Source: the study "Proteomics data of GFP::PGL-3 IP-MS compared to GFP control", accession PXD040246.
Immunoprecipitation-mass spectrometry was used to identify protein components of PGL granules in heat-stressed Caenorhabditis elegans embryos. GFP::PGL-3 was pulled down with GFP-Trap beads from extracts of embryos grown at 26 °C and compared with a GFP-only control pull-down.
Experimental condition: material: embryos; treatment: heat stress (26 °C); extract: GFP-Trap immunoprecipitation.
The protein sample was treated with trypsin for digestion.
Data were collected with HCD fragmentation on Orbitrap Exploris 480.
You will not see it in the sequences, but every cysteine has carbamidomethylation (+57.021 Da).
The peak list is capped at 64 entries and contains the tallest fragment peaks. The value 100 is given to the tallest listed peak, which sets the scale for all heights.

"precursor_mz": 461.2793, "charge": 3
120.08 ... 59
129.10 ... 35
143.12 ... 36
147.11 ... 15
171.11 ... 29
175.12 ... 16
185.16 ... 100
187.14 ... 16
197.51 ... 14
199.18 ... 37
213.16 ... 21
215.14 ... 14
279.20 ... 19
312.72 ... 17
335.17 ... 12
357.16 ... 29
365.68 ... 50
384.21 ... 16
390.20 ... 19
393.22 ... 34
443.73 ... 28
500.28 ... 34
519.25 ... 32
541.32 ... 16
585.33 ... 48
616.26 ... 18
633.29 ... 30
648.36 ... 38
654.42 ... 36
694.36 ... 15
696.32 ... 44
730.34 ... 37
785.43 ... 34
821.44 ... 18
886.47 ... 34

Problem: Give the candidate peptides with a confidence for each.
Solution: LVAVITHTTSAIR (probable, 90%)

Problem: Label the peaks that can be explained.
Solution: 185.16 a2 | 585.33 y11++ | 648.36 y6 | 500.28 y9++ | 393.22 y7++ | 886.47 y8 | 785.43 y7 | 443.73 y8++ | 213.16 b2 | 384.21 y7-H2O++ | 175.12 y1

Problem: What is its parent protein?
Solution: Downstream Neighbor of SoN homolog (dnsn-1, Q95X82), residues 328 to 340.

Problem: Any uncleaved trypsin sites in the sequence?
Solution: None present.